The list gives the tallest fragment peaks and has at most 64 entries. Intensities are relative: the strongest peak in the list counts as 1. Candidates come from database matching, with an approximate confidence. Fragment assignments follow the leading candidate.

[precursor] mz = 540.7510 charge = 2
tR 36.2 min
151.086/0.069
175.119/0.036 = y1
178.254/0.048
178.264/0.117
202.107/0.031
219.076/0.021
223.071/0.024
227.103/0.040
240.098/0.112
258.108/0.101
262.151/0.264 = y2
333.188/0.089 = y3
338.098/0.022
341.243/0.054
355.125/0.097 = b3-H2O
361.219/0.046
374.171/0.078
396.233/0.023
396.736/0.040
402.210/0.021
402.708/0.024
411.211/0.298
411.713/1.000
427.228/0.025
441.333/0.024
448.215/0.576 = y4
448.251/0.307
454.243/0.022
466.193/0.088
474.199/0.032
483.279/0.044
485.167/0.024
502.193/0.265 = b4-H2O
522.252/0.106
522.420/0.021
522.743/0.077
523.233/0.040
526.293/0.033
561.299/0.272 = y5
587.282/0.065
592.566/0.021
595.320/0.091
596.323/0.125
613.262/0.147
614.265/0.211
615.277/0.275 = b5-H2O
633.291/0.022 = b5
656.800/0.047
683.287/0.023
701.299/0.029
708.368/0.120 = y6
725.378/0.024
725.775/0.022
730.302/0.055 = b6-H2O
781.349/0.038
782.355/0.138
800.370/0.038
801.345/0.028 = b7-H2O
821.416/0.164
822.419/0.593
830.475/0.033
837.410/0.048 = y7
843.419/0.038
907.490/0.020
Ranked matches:
1. ENEFIDASR (high)
Formula: C45H69N13O18; Precursor error: -0.8 ppm; Measured neutral mass: 1079.487 Da; Stretches of unproven order: E1-N2
Looks chimeric with: EQPEFSVSR (2+), giving b2 258.108, y3 361.219, y4 448.251, y5 595.320, y7 821.416

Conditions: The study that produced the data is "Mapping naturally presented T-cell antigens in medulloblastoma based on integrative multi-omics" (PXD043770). Species of origin: Homo sapiens. Experimental condition: material: brain tumor tissue; clinical group: medulloblastoma; extract: HLA class I immunoprecipitation (W6/32). These are peptides measured without any protease digest. The spectra come from Orbitrap Fusion Lumos, and fragmentation was by CID.